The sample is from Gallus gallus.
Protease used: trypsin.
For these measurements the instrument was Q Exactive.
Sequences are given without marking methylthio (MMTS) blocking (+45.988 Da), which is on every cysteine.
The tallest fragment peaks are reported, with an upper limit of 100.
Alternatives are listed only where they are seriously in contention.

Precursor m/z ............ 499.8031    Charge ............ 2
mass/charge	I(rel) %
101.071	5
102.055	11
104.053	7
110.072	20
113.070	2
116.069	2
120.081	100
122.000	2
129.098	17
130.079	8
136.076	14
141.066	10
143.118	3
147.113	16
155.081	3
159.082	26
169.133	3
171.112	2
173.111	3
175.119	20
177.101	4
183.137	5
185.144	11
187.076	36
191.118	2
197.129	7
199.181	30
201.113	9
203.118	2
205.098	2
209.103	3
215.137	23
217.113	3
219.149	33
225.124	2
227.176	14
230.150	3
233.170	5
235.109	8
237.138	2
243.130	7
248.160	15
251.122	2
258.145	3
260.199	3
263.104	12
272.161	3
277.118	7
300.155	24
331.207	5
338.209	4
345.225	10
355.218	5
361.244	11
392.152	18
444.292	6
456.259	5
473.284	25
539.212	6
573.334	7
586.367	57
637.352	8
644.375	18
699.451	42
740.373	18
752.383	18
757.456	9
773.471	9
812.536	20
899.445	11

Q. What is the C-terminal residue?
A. Arginine (R).

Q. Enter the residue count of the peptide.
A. Residue count: 9.

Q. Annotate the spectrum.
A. y1 +R = 175.119, y3 +LG = 345.225, y4 +Q = 473.284, y5 +L = 586.367, y6 +L = 699.451, y7 +L = 812.536, b3 +GEL = 300.155, y4-17 = 456.259, b6-17 = 637.352, a3 = 272.161, imm Q = 101.071, imm E = 102.055

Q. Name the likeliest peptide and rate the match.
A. GELLLQLGR - 99%

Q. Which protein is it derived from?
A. N-alpha-acetyltransferase 15, NatA auxiliary subunit (NAA15, F1NVR6), residues 231 to 239.

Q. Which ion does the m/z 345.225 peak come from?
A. m/z 345.225 = y3; the last 3 residues (LGR), charge 1+.

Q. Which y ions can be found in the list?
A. y1, y3, y4, y5, y6 and y7.